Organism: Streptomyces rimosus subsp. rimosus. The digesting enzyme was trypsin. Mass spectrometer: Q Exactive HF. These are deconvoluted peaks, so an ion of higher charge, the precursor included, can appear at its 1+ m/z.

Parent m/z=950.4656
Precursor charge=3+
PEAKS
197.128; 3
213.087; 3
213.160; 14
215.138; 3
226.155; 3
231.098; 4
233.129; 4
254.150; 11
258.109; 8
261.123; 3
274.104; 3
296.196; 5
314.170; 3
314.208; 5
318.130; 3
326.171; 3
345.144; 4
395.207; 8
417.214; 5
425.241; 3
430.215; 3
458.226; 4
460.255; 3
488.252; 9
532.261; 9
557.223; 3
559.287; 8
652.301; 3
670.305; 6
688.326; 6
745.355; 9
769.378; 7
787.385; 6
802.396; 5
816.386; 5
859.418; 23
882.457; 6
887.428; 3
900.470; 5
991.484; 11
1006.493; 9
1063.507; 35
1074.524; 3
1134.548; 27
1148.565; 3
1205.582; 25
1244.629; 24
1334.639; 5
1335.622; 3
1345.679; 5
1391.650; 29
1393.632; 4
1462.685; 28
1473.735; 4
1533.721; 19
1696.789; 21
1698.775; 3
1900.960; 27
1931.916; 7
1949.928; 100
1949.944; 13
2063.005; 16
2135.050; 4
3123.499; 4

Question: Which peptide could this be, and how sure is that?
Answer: VLTESGEALPGVYAAGEAAGFGGGGVHGYR (very high)

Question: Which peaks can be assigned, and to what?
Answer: y21 = 1949.928, y11 = 1063.507, y15 = 1391.650, y16 = 1462.685, y12 = 1134.548, y13 = 1205.582, y9 = 859.418, y18 = 1696.789, y17 = 1533.721, y22 = 2063.005, b2 = 213.160, int(PGV) = 254.150, y4 = 532.261, int(PGVYA) = 488.252, y10 = 1006.493, int(GEA) = 258.109, int(PGVYAA) = 559.287, y3 = 395.207, y21-H2O = 1931.916, b8-H2O = 769.378, b9-H2O = 882.457, b8 = 787.385, b9 = 900.470, b3-H2O = 296.196, int(PGVY) = 417.214, y8 = 802.396, b3 = 314.208, int(TE) = 231.098, int(SGEA) = 345.144, int(TES) = 318.130, int(EAL) = 314.170, int(LT) = 215.138, int(LT-H2O) = 197.128, b4-H2O = 425.241, int(ESG) = 274.104, int(TE-H2O) = 213.087, y9²⁺ = 430.215